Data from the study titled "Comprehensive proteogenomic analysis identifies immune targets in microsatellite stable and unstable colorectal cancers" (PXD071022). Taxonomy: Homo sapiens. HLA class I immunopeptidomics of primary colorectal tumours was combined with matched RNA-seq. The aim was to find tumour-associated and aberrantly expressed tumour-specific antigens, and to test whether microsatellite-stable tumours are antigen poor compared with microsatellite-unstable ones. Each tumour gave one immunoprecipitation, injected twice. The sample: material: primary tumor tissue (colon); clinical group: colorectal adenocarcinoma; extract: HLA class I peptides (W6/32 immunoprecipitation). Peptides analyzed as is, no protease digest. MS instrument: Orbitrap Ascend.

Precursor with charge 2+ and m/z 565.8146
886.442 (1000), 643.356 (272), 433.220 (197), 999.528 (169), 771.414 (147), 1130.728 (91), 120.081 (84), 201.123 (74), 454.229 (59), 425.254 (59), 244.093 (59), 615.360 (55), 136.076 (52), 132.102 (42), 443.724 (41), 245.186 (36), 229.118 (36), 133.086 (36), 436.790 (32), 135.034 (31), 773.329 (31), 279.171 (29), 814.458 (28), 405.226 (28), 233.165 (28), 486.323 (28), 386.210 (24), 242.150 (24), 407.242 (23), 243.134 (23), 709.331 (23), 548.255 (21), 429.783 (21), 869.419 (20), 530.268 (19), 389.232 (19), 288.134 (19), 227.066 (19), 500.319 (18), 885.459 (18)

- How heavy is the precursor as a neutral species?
  1129.615 Da, the result of (m/z minus 1.00728) times 2.

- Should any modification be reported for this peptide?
  No.

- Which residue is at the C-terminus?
  L/I, leucine or isoleucine.

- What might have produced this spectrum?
  REFPLQDLL
Chance of being right: 0.99

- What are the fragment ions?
  132.10,y1
245.19,y2
433.22,b3
530.27,b4
643.36,b5
771.41,b6
386.21,b6²⁺
886.44,b7
443.72,b7²⁺
999.53,b8
869.42,b7-NH3
405.23,a3
615.36,a5
201.12,internal-DL-CO
229.12,internal-DL
242.15,internal-LQ
244.09,internal-QD
454.23,internal-PLQD
120.08,immonium F

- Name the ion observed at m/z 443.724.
  The signal at m/z 443.724 corresponds to b7²⁺, namely the first 7 residues (REFPLQD), charge 2+.